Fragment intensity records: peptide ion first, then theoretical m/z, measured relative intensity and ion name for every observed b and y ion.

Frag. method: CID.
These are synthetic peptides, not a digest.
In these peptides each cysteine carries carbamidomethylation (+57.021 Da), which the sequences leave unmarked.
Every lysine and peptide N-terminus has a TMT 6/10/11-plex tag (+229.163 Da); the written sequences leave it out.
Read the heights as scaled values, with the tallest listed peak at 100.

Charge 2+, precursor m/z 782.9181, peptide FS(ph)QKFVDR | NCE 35
290.146 4 y2
377.239 20 b1
389.214 6 y3
511.303 2 y6(2+)
515.280 2 b4(2+)
536.283 17 y4
544.237 6 b2
594.802 3 y7(2+)
638.349 5 b6(2+)
672.296 1 b3
695.862 18 b7(2+)
893.541 14 y5
1021.599 42 y6
1029.553 14 b4
1176.622 8 b5
1188.598 6 y7
1275.690 10 b6
1390.717 100 b7

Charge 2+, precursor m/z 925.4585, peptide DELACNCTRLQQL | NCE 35
345.197 46 b1
388.219 1 y3
474.240 46 b2
501.303 3 y4
587.324 41 b3
632.300 3 y10(2+)
657.404 13 y5
658.361 46 b4
675.311 30 b9(2+)
731.853 17 b10(2+)
753.364 8 y12(2+)
758.452 13 y6
795.882 89 b11(2+)
818.392 23 b5
859.911 100 b12(2+)
918.483 6 y7
932.435 10 b6
1032.526 21 y8
1092.465 13 b7
1192.556 44 y9
1193.513 23 b8
1263.593 52 y10
1349.614 10 b9
1376.677 37 y11
1462.698 6 b10
1505.720 39 y12
1590.757 7 b11

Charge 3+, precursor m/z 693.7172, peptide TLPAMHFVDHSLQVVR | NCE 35
274.187 2 y2
331.218 5 b1
373.256 3 y3
419.748 9 y7(2+)
440.749 64 b6(2+)
444.302 13 b2
477.262 3 y8(2+)
501.314 10 y4
514.283 52 b7(2+)
526.796 3 y9(2+)
541.355 2 b3
563.818 25 b8(2+)
600.330 26 y10(2+)
612.392 29 b4
614.398 17 y5
621.331 69 b9(2+)
668.860 23 y11(2+)
701.430 24 y6
733.377 10 b11(2+)
734.380 4 y12(2+)
743.432 100 b5
769.898 2 y13(2+)
789.919 4 b12(2+)
818.425 10 y14(2+)
838.489 64 y7
853.948 14 b13(2+)
874.967 4 y15(2+)
880.491 18 b6
903.482 13 b14(2+)
953.016 9 b15(2+)
953.516 62 y8
1027.560 4 b7
1052.585 40 y9
1126.628 2 b8
1199.653 16 y10
1241.655 6 b9
1336.712 2 y11

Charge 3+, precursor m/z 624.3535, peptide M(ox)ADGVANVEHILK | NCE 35
370.255 25 y4(2+)
376.276 25 y1
377.206 4 b1
434.776 8 y5(2+)
489.360 100 y2
563.270 8 b3
602.444 29 y3
635.308 33 b10(2+)
691.850 67 b11(2+)
719.360 8 b5
739.503 17 y4
748.392 21 b12(2+)
790.397 4 b6
868.545 8 y5
904.440 8 b7
1003.508 4 b8
1132.551 17 b9

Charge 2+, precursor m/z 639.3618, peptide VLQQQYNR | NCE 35
289.162 3 y2
329.239 48 b1
418.704 9 y6(2+)
442.323 37 b2
452.225 8 y3
570.381 43 b3
580.284 17 y4
698.440 29 b4
708.342 18 y5
826.498 45 b5
836.401 34 y6
949.485 100 y7
989.562 25 b6
1103.605 34 b7

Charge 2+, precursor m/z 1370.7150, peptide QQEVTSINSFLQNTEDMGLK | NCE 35
486.287 15 b2
489.360 5 y2
546.381 14 y3
615.330 61 b3
677.422 100 y4
689.366 2 y10(2+)
714.398 36 b4
762.900 5 y11(2+)
792.449 23 y5
815.446 27 b5
902.478 24 b6
919.980 4 y14(2+)
921.491 10 y6
963.496 1 y15(2+)
1015.562 32 b7
1022.539 27 y7
1063.554 5 y17(2+)
1128.075 1 y18(2+)
1129.605 39 b8
1136.582 38 y8
1216.637 22 b9
1264.641 32 y9
1377.724 3 y10
1476.790 31 b11
1524.793 12 y11
1604.848 12 b12
1611.825 27 y12
1718.891 8 b13
1725.868 42 y13
1838.952 15 y14
1925.984 20 y15
1948.981 9 b15

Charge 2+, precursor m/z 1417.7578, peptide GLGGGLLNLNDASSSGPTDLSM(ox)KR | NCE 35
797.508 14 b7
879.528 29 y5
1138.678 7 b10
1218.124 7 y22(2+)
1253.705 100 b11
1324.742 14 b12
1330.702 7 b23(2+)
1336.709 7 y10
1510.773 7 y12
1581.810 57 y13
1810.880 7 y15
1955.987 57 b19

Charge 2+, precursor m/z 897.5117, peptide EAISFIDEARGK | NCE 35
359.213 19 b1
376.276 3 y1
430.250 28 b2
433.297 12 y2
543.334 23 b3
582.832 2 y8(2+)
589.398 3 y3
626.348 5 y9(2+)
630.366 15 b4
660.435 47 y4
681.367 6 b10(2+)
682.890 4 y10(2+)
709.878 4 b11(2+)
718.409 47 y11(2+)
777.434 19 b5
789.478 100 y5
890.518 5 b6
904.505 11 y6
1005.545 94 b7
1017.589 14 y7
1134.588 25 b8
1164.657 14 y8
1205.625 3 b9
1251.689 40 y9
1361.726 7 b10
1364.774 13 y10
1418.748 3 b11
1435.811 19 y11

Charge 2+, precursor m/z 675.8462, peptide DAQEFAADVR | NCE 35
274.187 52 y2
345.197 5 b1
416.234 2 b2
544.293 5 b3
807.400 1 y7
820.404 5 b5
891.441 4 b6
935.458 2 y8
962.478 4 b7
1006.495 5 y9
1077.505 100 b8
1176.573 3 b9